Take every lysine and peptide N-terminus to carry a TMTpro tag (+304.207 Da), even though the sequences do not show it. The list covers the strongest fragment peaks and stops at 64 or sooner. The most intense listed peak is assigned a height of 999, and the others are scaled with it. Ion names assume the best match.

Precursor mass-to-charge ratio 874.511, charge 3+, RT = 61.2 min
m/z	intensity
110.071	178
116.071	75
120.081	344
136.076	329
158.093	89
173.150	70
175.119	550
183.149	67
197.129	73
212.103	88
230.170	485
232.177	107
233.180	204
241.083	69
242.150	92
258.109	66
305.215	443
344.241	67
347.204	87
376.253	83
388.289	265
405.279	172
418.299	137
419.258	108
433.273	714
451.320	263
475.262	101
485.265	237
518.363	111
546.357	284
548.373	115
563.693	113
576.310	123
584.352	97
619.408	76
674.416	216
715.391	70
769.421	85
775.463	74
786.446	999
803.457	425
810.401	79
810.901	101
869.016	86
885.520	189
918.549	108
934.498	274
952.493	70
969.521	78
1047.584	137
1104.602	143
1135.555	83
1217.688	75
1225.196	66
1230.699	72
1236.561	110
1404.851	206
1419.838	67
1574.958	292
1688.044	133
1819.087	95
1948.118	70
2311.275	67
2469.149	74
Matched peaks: 175.119 y1 +R; 347.204 y3 +AT; 475.262 y4 +Q; 576.310 y5 +T; 786.446 y7 +PL; 885.520 y8 +V; 1404.851 y10 +SK; 1574.958 y12 +GL; 1688.044 y13 +L; 1819.087 y14 +M; 1948.118 y15 +E; 433.273 b1 +Q; 546.357 b2 +L; 674.416 b3 +Q; 803.457 b4 +E; 934.498 b5 +M; 1047.584 b6 +L; 1104.602 b7 +G; 1217.688 b8 +L; 869.016 b10++ +SK; 918.549 b11++ +V; 158.093 y1-NH3; 769.421 y7-NH3; 405.279 a1; 518.363 a2; 775.463 a4; 197.129 internal VP; 242.150 internal LQ; 258.109 internal QE; 619.408 internal SKV; 305.215 tag ion
Possible identities:
1. QLQEMLGLSKVPLTQATR | 0.99
Modified residues: only the fixed ones | Formula: C103[13C]14H203N27[15N]4O33S | Matched intensity: 60% | Bond coverage: 14 of 17 | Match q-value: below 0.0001 | Species: Homo sapiens

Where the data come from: The biological source of the sample is Homo sapiens. Sample details: strain: LNCaP; material: nuclear lysate. Cleaved with trypsin. Spectra were acquired by HCD fragmentation; the instrument was Orbitrap Exploris 480.